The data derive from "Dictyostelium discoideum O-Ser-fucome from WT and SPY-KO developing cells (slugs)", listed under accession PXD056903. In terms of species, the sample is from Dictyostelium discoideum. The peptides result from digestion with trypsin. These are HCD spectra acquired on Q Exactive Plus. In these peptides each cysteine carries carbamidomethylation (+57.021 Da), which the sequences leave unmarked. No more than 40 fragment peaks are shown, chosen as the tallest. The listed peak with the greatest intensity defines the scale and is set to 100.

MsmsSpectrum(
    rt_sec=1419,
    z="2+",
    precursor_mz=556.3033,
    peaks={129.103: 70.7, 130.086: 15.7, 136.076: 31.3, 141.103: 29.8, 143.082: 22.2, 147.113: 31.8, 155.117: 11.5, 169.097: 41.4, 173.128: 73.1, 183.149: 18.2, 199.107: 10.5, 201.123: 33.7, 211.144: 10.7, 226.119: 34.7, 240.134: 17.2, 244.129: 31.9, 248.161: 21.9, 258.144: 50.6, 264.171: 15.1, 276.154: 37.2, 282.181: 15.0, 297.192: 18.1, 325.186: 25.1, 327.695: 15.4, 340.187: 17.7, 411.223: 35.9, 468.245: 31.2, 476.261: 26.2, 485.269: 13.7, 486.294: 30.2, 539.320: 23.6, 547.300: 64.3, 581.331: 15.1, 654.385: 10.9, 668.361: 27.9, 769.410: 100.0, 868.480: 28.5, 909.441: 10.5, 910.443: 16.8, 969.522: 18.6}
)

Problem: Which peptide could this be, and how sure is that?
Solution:
#1 AATVTSIGYTK (confidence 0.99)

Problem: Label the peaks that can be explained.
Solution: 769.410 y7, 173.128 internal TV-CO, 129.103 y1-H2O, 547.300 precursor-H2O^2, 258.144 internal SIG, 411.223 y3, 226.119 b3-H2O, 201.123 internal TV, 244.129 b3, 147.113 y1, 136.076 imm Y, 468.245 y4, 868.480 y8, 668.361 y6, 476.261 y9-H2O^2, 325.186 b4-H2O, 143.082 b2, 248.161 y2, 969.522 y9, 240.134 internal SIG-H2O, 130.086 y1-NH3, 581.331 y5, 485.269 y9^2